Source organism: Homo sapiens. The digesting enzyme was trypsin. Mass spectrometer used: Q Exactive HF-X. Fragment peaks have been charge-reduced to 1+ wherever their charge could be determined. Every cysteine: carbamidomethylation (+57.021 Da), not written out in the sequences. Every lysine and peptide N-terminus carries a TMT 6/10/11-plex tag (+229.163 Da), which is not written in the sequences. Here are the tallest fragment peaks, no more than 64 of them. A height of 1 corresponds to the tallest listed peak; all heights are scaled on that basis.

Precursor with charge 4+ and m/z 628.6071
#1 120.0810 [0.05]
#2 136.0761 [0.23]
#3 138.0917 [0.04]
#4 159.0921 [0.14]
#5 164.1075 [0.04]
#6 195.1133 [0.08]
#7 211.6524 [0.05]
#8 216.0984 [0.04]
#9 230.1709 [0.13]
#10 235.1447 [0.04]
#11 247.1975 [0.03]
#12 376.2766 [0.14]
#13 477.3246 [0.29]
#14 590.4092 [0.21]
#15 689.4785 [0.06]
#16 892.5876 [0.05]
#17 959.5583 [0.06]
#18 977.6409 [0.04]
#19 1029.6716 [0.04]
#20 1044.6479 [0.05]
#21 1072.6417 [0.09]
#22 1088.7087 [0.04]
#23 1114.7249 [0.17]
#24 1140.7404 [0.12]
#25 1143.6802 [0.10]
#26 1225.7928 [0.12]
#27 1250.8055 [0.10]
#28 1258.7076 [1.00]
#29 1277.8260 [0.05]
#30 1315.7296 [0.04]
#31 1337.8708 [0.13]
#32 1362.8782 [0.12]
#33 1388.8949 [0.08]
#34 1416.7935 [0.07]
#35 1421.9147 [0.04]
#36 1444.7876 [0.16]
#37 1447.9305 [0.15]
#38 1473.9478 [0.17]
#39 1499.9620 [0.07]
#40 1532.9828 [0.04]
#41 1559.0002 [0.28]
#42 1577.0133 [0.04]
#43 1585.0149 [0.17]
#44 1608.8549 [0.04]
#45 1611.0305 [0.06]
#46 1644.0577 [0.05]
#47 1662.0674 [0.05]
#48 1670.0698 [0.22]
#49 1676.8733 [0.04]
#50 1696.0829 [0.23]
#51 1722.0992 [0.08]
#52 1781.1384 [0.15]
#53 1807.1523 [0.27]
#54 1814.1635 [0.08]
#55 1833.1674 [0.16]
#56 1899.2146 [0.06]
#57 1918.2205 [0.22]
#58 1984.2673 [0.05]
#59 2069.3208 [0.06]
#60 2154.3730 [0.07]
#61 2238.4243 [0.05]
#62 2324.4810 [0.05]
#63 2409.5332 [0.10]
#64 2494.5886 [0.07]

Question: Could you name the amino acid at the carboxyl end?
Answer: Lysine, written K.

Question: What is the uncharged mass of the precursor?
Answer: 2510.399 Da, obtained as 4 × (m/z − 1.00728).

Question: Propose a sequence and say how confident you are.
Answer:
* KEENLADWYSQVITK, probability 0.99

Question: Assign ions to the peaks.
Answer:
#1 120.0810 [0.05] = ?
#2 136.0761 [0.23] = Imm-Y
#3 138.0917 [0.04] = ?
#4 159.0921 [0.14] = Imm-W
#5 164.1075 [0.04] = ?
#6 195.1133 [0.08] = ?
#7 211.6524 [0.05] = ?
#8 216.0984 [0.04] = ?
#9 230.1709 [0.13] = intact tag
#10 235.1447 [0.04] = ?
#11 247.1975 [0.03] = ?
#12 376.2766 [0.14] = y1
#13 477.3246 [0.29] = y2
#14 590.4092 [0.21] = y3
#15 689.4785 [0.06] = y4
#16 892.5876 [0.05] = ?
#17 959.5583 [0.06] = b4
#18 977.6409 [0.04] = ?
#19 1029.6716 [0.04] = ?
#20 1044.6479 [0.05] = a5
#21 1072.6417 [0.09] = b5
#22 1088.7087 [0.04] = ?
#23 1114.7249 [0.17] = ?
#24 1140.7404 [0.12] = ?
#25 1143.6802 [0.10] = b6
#26 1225.7928 [0.12] = ?
#27 1250.8055 [0.10] = ?
#28 1258.7076 [1.00] = b7
#29 1277.8260 [0.05] = ?
#30 1315.7296 [0.04] = ?
#31 1337.8708 [0.13] = ?
#32 1362.8782 [0.12] = ?
#33 1388.8949 [0.08] = ?
#34 1416.7935 [0.07] = a8
#35 1421.9147 [0.04] = ?
#36 1444.7876 [0.16] = b8
#37 1447.9305 [0.15] = ?
#38 1473.9478 [0.17] = ?
#39 1499.9620 [0.07] = ?
#40 1532.9828 [0.04] = ?
#41 1559.0002 [0.28] = ?
#42 1577.0133 [0.04] = ?
#43 1585.0149 [0.17] = ?
#44 1608.8549 [0.04] = ?
#45 1611.0305 [0.06] = ?
#46 1644.0577 [0.05] = ?
#47 1662.0674 [0.05] = ?
#48 1670.0698 [0.22] = ?
#49 1676.8733 [0.04] = b10-H2O
#50 1696.0829 [0.23] = ?
#51 1722.0992 [0.08] = ?
#52 1781.1384 [0.15] = ?
#53 1807.1523 [0.27] = ?
#54 1814.1635 [0.08] = ?
#55 1833.1674 [0.16] = ?
#56 1899.2146 [0.06] = ?
#57 1918.2205 [0.22] = ?
#58 1984.2673 [0.05] = ?
#59 2069.3208 [0.06] = ?
#60 2154.3730 [0.07] = ?
#61 2238.4243 [0.05] = ?
#62 2324.4810 [0.05] = ?
#63 2409.5332 [0.10] = ?
#64 2494.5886 [0.07] = ?

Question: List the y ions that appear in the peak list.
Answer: y1, y2, y3 and y4.

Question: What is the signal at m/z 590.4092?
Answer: Assignment for m/z 590.4092: y3, i.e. the last 3 residues (ITK), charge 1+.